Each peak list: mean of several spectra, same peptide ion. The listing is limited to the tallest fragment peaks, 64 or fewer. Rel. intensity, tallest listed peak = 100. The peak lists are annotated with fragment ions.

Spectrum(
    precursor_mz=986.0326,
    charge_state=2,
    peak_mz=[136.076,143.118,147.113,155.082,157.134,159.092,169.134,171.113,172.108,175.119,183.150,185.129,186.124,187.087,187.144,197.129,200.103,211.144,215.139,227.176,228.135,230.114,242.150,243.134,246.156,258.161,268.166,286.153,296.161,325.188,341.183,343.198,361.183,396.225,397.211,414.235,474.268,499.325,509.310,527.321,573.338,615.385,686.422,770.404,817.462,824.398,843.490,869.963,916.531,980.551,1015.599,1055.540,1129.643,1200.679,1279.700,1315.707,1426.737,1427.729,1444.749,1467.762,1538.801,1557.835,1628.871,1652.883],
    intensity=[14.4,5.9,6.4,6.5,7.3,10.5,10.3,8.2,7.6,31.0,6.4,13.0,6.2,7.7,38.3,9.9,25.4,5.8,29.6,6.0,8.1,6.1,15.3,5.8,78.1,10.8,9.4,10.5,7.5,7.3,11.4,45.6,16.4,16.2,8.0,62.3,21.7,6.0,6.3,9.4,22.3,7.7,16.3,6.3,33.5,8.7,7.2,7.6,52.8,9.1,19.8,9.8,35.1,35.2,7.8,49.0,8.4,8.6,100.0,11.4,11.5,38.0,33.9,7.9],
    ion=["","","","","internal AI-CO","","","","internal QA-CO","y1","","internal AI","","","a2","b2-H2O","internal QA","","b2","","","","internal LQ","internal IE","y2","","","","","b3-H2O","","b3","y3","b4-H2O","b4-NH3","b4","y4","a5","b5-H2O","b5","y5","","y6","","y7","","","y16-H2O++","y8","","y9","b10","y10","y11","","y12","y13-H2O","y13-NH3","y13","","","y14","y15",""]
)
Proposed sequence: TLQAIEDANVVMLVIDAR [0.99]
Elemental formula: C85H147N23O28S; Share of listed intensity explained: 80%; From protein: GTPase Der (der, P0A6P5); Location: 278-295; Species: Escherichia coli; Stretches of unproven order: T1-L2

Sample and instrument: Source species: Escherichia coli. Fragmented using HCD.